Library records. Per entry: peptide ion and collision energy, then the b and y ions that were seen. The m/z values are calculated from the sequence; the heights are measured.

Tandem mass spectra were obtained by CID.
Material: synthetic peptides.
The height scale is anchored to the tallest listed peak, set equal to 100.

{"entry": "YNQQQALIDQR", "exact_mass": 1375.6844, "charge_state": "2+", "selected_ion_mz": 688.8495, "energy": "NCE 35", "peak_mz": [278.114, 303.178, 322.690, 358.208, 406.172, 418.204, 422.238, 486.267, 531.289, 534.231, 550.296, 607.318, 644.373, 662.289, 715.410, 733.326, 843.468, 846.410, 959.495, 971.527, 1074.521, 1099.585, 1202.580, 1213.628], "intensity": [7, 74, 1, 1, 10, 100, 1, 1, 74, 15, 30, 10, 55, 25, 57, 15, 40, 29, 61, 34, 27, 13, 7, 1], "annotation": ["b2", "y2", "y5++", "y6++", "b3", "y3", "y7++", "y8++", "y4", "b4", "y9++", "y10++", "y5", "b5", "y6", "b6", "y7", "b7", "b8", "y8", "b9", "y9", "b10", "y10"]}

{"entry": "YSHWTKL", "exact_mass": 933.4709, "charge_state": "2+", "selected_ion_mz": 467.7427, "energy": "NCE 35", "peak_mz": [132.102, 251.103, 260.197, 338.148, 342.695, 361.245, 386.211, 388.162, 402.195, 547.324, 574.241, 675.289, 684.383, 771.415, 803.383], "intensity": [1, 7, 6, 1, 100, 7, 16, 13, 64, 30, 7, 17, 21, 7, 8], "annotation": ["y1", "b2", "y2", "b5++", "y5++", "y3", "y6++", "b3", "b6++", "y4", "b4", "b5", "y5", "y6", "b6"]}

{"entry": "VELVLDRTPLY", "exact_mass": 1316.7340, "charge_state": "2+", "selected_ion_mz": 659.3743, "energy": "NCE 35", "peak_mz": [229.118, 295.165, 325.187, 342.202, 392.218, 413.245, 439.243, 441.271, 463.769, 493.266, 512.295, 568.837, 609.840, 649.367, 669.382, 764.394, 825.483, 877.478, 926.531, 976.546, 1023.583, 1089.630, 1136.667, 1218.673], "intensity": [18, 3, 1, 32, 42, 13, 2, 27, 2, 15, 15, 67, 3, 10, 5, 61, 21, 96, 100, 31, 2, 24, 18, 1], "annotation": ["b2", "y2", "y5++", "b3", "y3", "b7++", "y7++", "b4", "b8++", "y4", "b9++", "b10++", "y10++", "y5", "b6", "y6", "b7", "y7", "b8", "y8", "b9", "y9", "b10", "y10"]}

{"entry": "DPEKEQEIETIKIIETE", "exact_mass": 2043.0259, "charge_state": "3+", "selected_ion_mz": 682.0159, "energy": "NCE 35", "peak_mz": [213.087, 249.108, 300.137, 342.130, 364.167, 366.711, 378.151, 423.253, 428.688, 470.225, 485.230, 491.235, 538.298, 549.751, 594.840, 600.275, 604.319, 656.817, 659.361, 723.390, 727.326, 732.414, 777.406, 787.912, 833.949, 845.498, 856.368, 898.470, 916.480, 946.546, 948.994, 969.452, 1075.588, 1098.495, 1199.543, 1312.627, 1440.722], "intensity": [1, 12, 1, 7, 1, 2, 8, 2, 2, 3, 7, 4, 6, 7, 24, 26, 13, 17, 13, 3, 5, 7, 16, 6, 100, 6, 6, 58, 4, 4, 45, 4, 2, 2, 1, 2, 1], "annotation": ["b2", "y2", "b5++", "b3", "b6++", "y6++", "y3", "y7++", "b7++", "b4", "b8++", "y4", "y9++", "b9++", "y10++", "b10++", "y5", "b11++", "y11++", "y12++", "b6", "y6", "b13++", "y13++", "b14++", "y7", "b7", "b15++", "y15++", "y8", "b16++", "b8", "y9", "b9", "b10", "b11", "b12"]}

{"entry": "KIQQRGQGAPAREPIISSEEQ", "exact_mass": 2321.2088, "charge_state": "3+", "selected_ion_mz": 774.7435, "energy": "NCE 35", "peak_mz": [242.186, 276.119, 370.245, 405.162, 420.246, 448.757, 484.275, 492.194, 498.303, 532.802, 568.320, 579.226, 594.299, 629.817, 646.371, 654.405, 678.344, 692.310, 710.892, 742.373, 805.394, 806.402, 815.960, 834.913, 839.485, 872.502, 896.506, 902.447, 912.964, 916.018, 959.534, 967.543, 976.993, 1024.056, 1041.022, 1088.577, 1097.564, 1135.633, 1187.590, 1258.627, 1355.680, 1483.739, 1668.819], "intensity": [1, 2, 1, 1, 1, 1, 6, 1, 1, 1, 1, 5, 1, 1, 4, 1, 2, 4, 14, 2, 1, 1, 22, 1, 1, 58, 1, 4, 1, 14, 9, 4, 2, 69, 10, 100, 15, 1, 1, 1, 2, 1, 1], "annotation": ["b2", "y2", "b3", "y3", "b7++", "b8++", "b9++", "y4", "b4", "b10++", "b11++", "y5", "y10++", "y11++", "b12++", "b5", "y12++", "y6", "b13++", "y14++", "y7", "y15++", "b15++", "y16++", "b7", "b16++", "b8", "y8", "y17++", "b17++", "b18++", "b9", "y18++", "b19++", "y19++", "b20++", "y20++", "b11", "y10", "y11", "y12", "y14", "y16"]}

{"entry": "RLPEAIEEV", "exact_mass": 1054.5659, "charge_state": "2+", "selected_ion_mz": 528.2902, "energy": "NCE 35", "peak_mz": [247.129, 270.192, 284.166, 340.708, 367.245, 376.171, 405.229, 469.751, 489.255, 496.288, 560.293, 567.325, 680.409, 689.335, 786.388, 809.452, 938.494], "intensity": [7, 3, 1, 3, 1, 16, 7, 100, 4, 4, 2, 7, 41, 1, 4, 30, 18], "annotation": ["y2", "b2", "b5++", "b6++", "b3", "y3", "b7++", "b8++", "y4", "b4", "y5", "b5", "b6", "y6", "y7", "b7", "b8"]}